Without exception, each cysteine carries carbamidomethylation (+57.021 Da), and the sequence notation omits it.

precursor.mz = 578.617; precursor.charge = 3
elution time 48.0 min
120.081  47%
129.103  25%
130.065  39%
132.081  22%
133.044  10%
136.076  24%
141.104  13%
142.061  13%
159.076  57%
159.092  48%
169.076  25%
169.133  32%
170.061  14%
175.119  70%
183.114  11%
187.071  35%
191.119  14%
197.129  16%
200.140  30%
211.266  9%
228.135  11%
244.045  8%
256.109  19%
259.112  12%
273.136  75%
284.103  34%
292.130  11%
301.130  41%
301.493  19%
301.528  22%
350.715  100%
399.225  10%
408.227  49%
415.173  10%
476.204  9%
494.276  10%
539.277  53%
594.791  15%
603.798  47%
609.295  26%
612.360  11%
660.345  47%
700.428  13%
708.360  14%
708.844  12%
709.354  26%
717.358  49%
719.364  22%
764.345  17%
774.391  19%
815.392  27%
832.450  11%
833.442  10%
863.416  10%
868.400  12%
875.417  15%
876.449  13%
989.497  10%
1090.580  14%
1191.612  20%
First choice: NWNIEFDDAGAIGRR (99%)
Modifications: none; Molecular formula: C75H112N24O24; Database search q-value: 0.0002; Protein match: Glycine--tRNA ligase (glyQS, A0ABY6I847); Location: 392-406; Organism: Streptomyces peucetius; Order not shown by the fragments: N1-W2, F6-D7, A9-R14
Ion assignments: y1 175.12; y7 700.43; y7^2 350.72; y8^2 408.23; y10^2 539.28; y11^2 603.80; y12^2 660.35; y13^2 717.36; b2 301.13; b3 415.17; y6-17 612.36; y8-18^2 399.23; y11-18^2 594.79; y13-18^2 708.36; y13-17^2 708.84; b2-17 284.10; a2 273.14; internal DA-28 159.08; internal DA 187.07; internal NI-28 200.14; internal NI 228.14; immonium F 120.08; immonium W 159.09

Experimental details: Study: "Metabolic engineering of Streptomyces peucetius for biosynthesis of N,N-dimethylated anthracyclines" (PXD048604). The sample was obtained from Streptomyces peucetius subsp. caesius. Proteolysis: trypsin. These are HCD spectra acquired on Q Exactive HF.